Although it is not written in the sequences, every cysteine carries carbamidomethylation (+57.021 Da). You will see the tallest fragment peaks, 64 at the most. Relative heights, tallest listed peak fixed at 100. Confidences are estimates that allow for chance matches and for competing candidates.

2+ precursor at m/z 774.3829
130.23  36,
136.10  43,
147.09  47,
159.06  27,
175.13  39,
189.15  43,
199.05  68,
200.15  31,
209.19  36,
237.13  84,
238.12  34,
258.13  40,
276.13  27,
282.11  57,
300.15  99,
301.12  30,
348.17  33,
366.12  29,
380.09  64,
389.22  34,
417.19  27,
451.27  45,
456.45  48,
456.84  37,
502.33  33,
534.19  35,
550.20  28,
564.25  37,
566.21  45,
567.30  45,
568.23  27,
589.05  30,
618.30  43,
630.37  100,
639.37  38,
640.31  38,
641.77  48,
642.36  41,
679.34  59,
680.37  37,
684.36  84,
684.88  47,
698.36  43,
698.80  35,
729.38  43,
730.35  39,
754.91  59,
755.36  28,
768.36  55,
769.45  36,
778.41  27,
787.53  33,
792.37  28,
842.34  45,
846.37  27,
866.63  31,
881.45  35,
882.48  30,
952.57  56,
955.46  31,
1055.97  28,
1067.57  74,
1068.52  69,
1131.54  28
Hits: {"DTTYDAIEHLLEK": "99%"}
Elemental formula: C68H106N16O25; Mass error: -0.2 ppm; Matched intensity: 25%; Backbone bonds with an ion: 9 of 12; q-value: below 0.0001; Species: Trichodesmium erythraeum; Residues whose order the peaks leave open: D1-Y4
Annotated peaks:
  147.09 y1
  276.13 y2
  389.22 y3
  502.33 y4
  639.37 y5
  768.36 y6
  881.45 y7
  952.57 y8
  1067.57 y9
  199.05 b2-H2O
  300.15 b3-H2O
  189.15 a2
  1131.54 a10
  136.10 Y immonium

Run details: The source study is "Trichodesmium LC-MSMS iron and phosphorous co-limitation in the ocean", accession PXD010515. Sample: Trichodesmium erythraeum IMS101. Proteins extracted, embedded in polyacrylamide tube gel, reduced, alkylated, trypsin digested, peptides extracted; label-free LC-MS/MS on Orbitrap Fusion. Experimental condition: strain: IMS101. The peptides result from digestion with trypsin. The instrument in this experiment was Orbitrap Fusion. Fragments were measured at unit resolution, so match them within 0.5 m/z.